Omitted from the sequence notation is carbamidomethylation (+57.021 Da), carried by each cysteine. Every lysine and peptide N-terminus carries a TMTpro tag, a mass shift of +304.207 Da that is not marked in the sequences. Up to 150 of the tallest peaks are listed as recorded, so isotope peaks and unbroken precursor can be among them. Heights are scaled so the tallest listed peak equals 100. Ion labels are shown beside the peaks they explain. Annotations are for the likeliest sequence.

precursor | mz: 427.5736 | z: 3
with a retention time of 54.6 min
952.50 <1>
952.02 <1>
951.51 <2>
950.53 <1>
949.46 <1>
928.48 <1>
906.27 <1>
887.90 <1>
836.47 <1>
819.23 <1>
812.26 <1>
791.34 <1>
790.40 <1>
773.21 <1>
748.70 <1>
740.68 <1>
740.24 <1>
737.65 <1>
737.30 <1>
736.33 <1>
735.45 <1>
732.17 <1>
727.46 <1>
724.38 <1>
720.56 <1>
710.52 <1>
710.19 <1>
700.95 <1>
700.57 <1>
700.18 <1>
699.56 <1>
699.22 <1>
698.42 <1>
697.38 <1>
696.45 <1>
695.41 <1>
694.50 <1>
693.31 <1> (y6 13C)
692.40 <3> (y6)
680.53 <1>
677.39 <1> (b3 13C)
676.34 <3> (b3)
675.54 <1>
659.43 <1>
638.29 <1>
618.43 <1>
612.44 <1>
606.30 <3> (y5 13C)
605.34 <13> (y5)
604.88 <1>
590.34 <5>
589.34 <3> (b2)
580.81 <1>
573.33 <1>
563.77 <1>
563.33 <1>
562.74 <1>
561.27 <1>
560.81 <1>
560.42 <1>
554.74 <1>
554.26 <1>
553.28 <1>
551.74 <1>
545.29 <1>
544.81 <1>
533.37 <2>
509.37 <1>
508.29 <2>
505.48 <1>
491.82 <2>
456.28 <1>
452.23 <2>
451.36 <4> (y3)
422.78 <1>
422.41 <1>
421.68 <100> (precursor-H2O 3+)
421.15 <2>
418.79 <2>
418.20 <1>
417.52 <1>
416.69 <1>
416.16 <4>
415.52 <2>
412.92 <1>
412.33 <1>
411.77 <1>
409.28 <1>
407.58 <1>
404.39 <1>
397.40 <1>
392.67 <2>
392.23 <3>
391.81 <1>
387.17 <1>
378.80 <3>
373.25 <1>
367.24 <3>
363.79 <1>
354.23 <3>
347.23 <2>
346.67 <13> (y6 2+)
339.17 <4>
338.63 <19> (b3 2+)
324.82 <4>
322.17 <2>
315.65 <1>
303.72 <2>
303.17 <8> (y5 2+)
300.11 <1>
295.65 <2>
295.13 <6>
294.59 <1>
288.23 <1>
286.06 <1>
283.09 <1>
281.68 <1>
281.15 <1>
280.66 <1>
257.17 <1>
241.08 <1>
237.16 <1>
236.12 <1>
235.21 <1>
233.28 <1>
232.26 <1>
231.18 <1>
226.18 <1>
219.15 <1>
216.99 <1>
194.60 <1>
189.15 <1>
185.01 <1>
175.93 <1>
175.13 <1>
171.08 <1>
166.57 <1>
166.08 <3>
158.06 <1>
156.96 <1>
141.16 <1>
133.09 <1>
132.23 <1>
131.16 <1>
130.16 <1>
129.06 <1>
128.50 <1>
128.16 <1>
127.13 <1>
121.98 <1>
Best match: FHSPGYLR
Chance of being right: 0.99
PTMs: only the fixed ones
Theoretical neutral mass: 1279.6998 Da
Error: -0.6 ppm
Backbone bonds with an ion: 3 of 7
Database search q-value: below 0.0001
Source protein: Adenosylmethionine-8-amino-7-oxononanoate aminotransferase (bioA, A0A291Q0Z5)
Residues: 227-234
Protein's organism: Streptomyces formicae
Observed mass: 1279.699 Da
Order not fixed by the main ion series: F1-H2, P4-G5, Y6-R8

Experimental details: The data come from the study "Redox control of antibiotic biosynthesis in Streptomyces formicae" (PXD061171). Material from Streptomyces formicae was analysed. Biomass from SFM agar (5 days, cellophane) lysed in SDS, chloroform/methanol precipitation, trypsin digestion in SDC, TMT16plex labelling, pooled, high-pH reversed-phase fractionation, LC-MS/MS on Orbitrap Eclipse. Recorded for this sample: material: whole-cell biomass; medium: SFM agar; time: 5 days growth. Proteolysis was carried out with trypsin. Fragmentation by CID; spectra measured on Orbitrap Eclipse. Fragment tolerance: 0.5 m/z.